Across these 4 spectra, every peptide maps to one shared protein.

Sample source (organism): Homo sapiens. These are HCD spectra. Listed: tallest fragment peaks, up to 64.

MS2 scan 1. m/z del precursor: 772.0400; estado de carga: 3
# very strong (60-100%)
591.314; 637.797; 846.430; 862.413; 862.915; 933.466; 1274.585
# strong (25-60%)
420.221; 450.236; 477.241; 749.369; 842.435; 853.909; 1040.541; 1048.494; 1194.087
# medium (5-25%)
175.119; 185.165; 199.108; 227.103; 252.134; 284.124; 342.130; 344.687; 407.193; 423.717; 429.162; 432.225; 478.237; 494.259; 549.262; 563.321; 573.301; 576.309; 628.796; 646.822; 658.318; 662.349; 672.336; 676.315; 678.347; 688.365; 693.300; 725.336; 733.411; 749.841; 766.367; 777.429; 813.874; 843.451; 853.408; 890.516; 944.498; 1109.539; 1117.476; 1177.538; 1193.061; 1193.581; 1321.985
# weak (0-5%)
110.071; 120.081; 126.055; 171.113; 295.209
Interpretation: PPPDALPPGPTPEDSPSLETGSR (very likely)
Labelled peaks: 171.113 is int(PT-CO) | 175.119 is y1+ | 199.108 is int(PT) | 227.103 is int(PE) | 252.134 is int(PPG) | 284.124 is int(PDA) | 342.130 is int(PED) | 407.193 is b4+ | 420.221 is y4+ | 423.717 is y8++ | 429.162 is int(PEDS) | 450.236 is a5+ | 478.237 is b5+ | 494.259 is int(PPDAL) | 549.262 is y5+ | 563.321 is a6+ | 573.301 is b6-H2O+ | 591.314 is b6+ | 628.796 is y12-H2O++ | 637.797 is y12++ | 662.349 is y6+ | 688.365 is b7+ | 749.369 is y7+ | 766.367 is prec-NH3+++ | 813.874 is y16++ | 842.435 is b9+ | 846.430 is y8+ | 853.408 is y17-H2O++ | 853.909 is y17-NH3++ | 862.413 is y17++ | 862.915 is y17++ M+1 | 933.466 is y9+ | 1040.541 is b11+ | 1048.494 is y10+ | 1177.538 is y11+ | 1274.585 is y12+

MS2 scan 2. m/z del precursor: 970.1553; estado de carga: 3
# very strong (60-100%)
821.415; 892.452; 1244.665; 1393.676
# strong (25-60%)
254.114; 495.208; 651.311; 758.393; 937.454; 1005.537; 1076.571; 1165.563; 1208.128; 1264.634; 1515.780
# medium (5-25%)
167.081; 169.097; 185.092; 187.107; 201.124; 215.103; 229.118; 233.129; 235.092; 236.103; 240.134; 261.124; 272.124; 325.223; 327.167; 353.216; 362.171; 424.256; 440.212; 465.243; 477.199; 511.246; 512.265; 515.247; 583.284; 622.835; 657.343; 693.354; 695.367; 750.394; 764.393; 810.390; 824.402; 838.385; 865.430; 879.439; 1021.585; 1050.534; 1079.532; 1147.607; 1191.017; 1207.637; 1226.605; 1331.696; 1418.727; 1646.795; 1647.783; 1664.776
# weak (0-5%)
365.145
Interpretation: ASEQVWHVLDVEPSSPAALAGLRPYTD (near certain)
Labelled peaks: 167.081 is int(PS-H2O) | 169.097 is int(PA) | 185.092 is int(PS) | 187.107 is int(DV-CO) | 201.124 is int(LD-CO) | 215.103 is int(DV) | 229.118 is int(LD) | 233.129 is int(PY-CO) | 235.092 is y2+ | 240.134 is int(PAA) | 254.114 is int(PSS-H2O) | 261.124 is int(PY) | 272.124 is int(PSS) | 327.167 is int(SPAA) | 353.216 is int(PAAL) | 362.171 is int(PYT) | 424.256 is int(PAALA) | 440.212 is int(PSSPA) | 465.243 is int(HVLD) | 477.199 is y4-H2O+ | 495.208 is y4+ | 515.247 is b5+ | 583.284 is b10++ | 622.835 is y12++ | 651.311 is y5+ | 657.343 is y13-H2O++ | 758.393 is y15++ | 764.393 is y6+ | 810.390 is a7+ | 821.415 is y7+ | 838.385 is b7+ | 892.452 is y8+ | 937.454 is b8+ | 1005.537 is y9+ | 1050.534 is b9+ | 1076.571 is y10+ | 1147.607 is y11+ | 1165.563 is b10+ | 1207.637 is b23++ | 1208.128 is b23++ M+1 | 1244.665 is y12+ | 1264.634 is b11+ | 1331.696 is y13+ | 1393.676 is b12+ | 1418.727 is y14+ | 1515.780 is y15+ | 1646.795 is b15-H2O+

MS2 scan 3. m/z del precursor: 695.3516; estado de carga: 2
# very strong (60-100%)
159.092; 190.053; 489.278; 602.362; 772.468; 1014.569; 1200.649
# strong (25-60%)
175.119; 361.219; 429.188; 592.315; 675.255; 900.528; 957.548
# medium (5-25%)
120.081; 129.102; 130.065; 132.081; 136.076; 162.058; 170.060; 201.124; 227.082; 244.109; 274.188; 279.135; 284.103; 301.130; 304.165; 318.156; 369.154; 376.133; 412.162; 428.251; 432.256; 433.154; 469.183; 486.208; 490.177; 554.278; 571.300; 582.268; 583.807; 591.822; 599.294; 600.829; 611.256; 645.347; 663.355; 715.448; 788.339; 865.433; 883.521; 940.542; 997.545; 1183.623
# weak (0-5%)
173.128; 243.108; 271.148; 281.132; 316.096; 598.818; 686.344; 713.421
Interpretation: (ac)-M(ox)WGGQGLLGASVR (near certain)
Labelled peaks: 159.092 is imm. W | 162.058 is a1+ | 175.119 is y1+ | 190.053 is b1+ | 243.108 is int(GGQ) | 244.109 is int(WG) | 274.188 is y2+ | 301.130 is int(WGG) | 361.219 is y3+ | 369.154 is b3-CH4SO+ | 376.133 is b2+ | 429.188 is int(WGGQ) | 432.256 is y4+ | 433.154 is b3+ | 489.278 is y5+ | 490.177 is b4+ | 591.822 is y12-H2O++ | 592.315 is y12-NH3++ | 600.829 is y12++ | 602.362 is y6+ | 611.256 is b6-CH4SO+ | 663.355 is prec-CH4SO++ | 675.255 is b6+ | 686.344 is prec-H2O++ | 715.448 is y7+ | 772.468 is y8+ | 788.339 is b7+ | 900.528 is y9+ | 957.548 is y10+ | 997.545 is y11-NH3+ | 1014.569 is y11+ | 1183.623 is y12-NH3+ | 1200.649 is y12+

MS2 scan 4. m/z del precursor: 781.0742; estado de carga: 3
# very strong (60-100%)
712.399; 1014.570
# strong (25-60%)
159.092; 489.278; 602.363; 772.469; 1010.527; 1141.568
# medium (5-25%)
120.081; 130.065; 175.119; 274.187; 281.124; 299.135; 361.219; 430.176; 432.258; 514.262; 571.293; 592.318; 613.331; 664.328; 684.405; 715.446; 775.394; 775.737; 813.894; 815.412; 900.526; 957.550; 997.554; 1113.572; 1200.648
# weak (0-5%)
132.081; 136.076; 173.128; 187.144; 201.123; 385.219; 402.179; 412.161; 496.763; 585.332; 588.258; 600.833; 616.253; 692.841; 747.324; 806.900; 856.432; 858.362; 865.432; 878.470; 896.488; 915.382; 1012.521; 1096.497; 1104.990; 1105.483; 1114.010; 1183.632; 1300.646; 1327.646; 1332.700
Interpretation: REVEVVPSNMWGGQGLLGASVR (near certain)
Labelled peaks: 159.092 is imm. W | 175.119 is y1+ | 274.187 is y2+ | 281.124 is int(PSN-H2O) | 299.135 is int(PSN) | 361.219 is y3+ | 385.219 is b3+ | 430.176 is int(PSNM) | 432.258 is y4+ | 489.278 is y5+ | 496.763 is b9-H2O++ | 514.262 is b4+ | 571.293 is b10++ | 585.332 is y6-NH3+ | 592.318 is y12-NH3++ | 600.833 is y12++ | 602.363 is y6+ | 613.331 is b5+ | 616.253 is int(PSNMW) | 664.328 is b11++ | 684.405 is a6+ | 692.841 is b12++ | 712.399 is b6+ | 715.446 is y7+ | 772.469 is y8+ | 775.394 is prec-NH3+++ | 806.900 is y16-NH3++ | 813.894 is b15++ | 815.412 is y16++ | 856.432 is y17-NH3++ | 878.470 is b8-H2O+ | 896.488 is b8+ | 900.526 is y9+ | 957.550 is y10+ | 1010.527 is b9+ | 1014.570 is y11+ | 1113.572 is a10+ | 1141.568 is b10+ | 1183.632 is y12-NH3+ | 1200.648 is y12+ | 1327.646 is b11+

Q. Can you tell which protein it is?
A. Golgi reassembly-stacking protein 1 (GORASP1, Q9BQQ3).

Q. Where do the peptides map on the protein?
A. REVEVVPSNMWGGQGLLGASVR (80-101), MWGGQGLLGASVR (89-101), ASEQVWHVLDVEPSSPAALAGLRPYTD (108-134), PPPDALPPGPTPEDSPSLETGSR (227-249).

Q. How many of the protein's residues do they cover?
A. The coverage comes to 72 of 440 residues, or 16%.